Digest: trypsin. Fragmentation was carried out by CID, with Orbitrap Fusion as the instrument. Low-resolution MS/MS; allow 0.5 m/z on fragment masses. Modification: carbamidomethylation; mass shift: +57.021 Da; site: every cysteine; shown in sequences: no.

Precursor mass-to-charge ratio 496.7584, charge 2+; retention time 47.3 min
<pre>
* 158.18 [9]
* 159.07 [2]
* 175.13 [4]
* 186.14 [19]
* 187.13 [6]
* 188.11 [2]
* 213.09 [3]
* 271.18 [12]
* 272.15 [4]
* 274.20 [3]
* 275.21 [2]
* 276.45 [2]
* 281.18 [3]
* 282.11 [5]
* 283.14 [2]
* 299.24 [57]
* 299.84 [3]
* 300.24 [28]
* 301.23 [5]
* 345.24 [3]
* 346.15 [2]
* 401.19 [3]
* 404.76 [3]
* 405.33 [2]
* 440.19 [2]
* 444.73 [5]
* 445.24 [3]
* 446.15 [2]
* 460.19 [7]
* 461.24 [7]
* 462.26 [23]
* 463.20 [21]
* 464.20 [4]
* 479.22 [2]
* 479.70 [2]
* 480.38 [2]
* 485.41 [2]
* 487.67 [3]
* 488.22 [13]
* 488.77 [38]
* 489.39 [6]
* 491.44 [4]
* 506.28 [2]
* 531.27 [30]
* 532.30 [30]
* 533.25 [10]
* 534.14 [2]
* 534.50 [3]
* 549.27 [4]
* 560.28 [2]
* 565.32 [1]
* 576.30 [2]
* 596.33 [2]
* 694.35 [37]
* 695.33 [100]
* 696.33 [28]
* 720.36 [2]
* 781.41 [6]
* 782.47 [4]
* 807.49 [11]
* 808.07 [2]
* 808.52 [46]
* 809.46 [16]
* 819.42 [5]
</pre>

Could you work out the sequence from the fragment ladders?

In neutral form, the 2+ precursor at m/z 496.7584 has a mass of 991.502 Da.

The y-ion series, read from the C-terminus, with a start of 19.018 (water plus a proton):
y1 175.13: +156.11 = R
y2 274.20: +99.07 = V
y3 345.24: +71.04 = A
y4 460.19: +114.95 = D
y5 531.27: +71.08 = A
y6 694.35: +163.08 = Y
y7 807.49: +113.14 = L/I
From the end of the y ladder to the whole peptide (MH+): 185.02 = maybe A + N, or G + K/Q; order not shown

The b ions, taken from the N-terminus, build up from a proton (1.007):
b2 186.14: +185.13 = maybe A + N, or G + K/Q; order not shown
b3 299.24: +113.10 = L/I
b4 462.26: +163.02 = Y

These steps get as far as <gap 185.13>LYADAVR, leaving the gaps open. L is written for L/I.

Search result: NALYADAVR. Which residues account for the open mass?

Gap 185.13 -> NA (185.080)
Calculated mass 991.509 Da; observed 991.502 Da.

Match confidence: secure
Matched peaks:
y1	175.13
y2	274.20
y3	345.24
y4	460.19
y5	531.27
y6	694.35
y7	807.49
b2	186.14
b3	299.24
b4	462.26
b3-H2O	281.18
b3-NH3	282.11
b4-NH3	445.24
a3	271.18
a2 or y1-NH3	158.18